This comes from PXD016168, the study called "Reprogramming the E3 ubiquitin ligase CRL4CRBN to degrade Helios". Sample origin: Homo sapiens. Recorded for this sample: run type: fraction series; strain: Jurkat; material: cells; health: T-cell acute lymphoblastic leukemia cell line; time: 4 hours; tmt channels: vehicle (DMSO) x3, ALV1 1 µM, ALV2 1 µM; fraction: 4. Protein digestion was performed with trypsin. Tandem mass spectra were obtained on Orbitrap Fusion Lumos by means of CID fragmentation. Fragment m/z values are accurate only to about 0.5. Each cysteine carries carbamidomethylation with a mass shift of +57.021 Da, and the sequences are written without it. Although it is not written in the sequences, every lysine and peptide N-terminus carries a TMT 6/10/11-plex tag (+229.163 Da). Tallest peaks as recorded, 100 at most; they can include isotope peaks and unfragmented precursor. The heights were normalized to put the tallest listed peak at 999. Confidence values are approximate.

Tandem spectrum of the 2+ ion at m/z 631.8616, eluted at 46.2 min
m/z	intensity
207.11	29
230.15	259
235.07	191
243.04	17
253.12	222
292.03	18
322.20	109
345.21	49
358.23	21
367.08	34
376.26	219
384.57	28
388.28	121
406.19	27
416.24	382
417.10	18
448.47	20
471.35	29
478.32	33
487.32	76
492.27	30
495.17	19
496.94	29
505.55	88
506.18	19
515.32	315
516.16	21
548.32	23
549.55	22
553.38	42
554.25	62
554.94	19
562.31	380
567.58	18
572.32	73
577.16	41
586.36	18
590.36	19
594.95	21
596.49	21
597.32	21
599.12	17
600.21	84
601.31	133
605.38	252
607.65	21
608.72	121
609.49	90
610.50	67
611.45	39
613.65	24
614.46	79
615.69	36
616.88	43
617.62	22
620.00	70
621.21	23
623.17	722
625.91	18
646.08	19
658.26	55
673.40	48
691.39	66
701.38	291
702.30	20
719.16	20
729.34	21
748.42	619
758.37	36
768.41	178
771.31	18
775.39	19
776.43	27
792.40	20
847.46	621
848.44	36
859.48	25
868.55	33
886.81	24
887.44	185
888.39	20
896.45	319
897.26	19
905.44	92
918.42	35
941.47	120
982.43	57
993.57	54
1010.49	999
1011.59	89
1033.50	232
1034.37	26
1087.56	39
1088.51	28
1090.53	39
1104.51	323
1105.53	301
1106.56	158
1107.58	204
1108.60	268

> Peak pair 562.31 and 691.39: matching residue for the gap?
The match is glutamate (E): gap 129.08, residue mass 129.04.

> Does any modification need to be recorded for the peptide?
Nope.

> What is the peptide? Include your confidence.
WVGEGEK, firm

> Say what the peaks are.
| m/z | ion |
|---|---|
| 358.23 | y1-H2O |
| 376.26 | y1 |
| 388.28 | a1 |
| 416.24 | b1 |
| 417.10 | b1 13C |
| 515.32 | b2 |
| 516.16 | b2 13C |
| 554.25 | b3-H2O |
| 562.31 | y3 |
| 572.32 | b3 |
| 623.17 | parent-H2O²⁺ |
| 691.39 | y4 |
| 701.38 | b4 |
| 702.30 | b4 13C |
| 748.42 | y5 |
| 758.37 | b5 |
| 847.46 | y6 |
| 848.44 | y6 13C |
| 859.48 | a6 |
| 887.44 | b6 |
| 888.39 | b6 13C |

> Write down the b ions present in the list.
b1, b2, b3, b4, b5 and b6.

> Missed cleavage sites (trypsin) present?
None.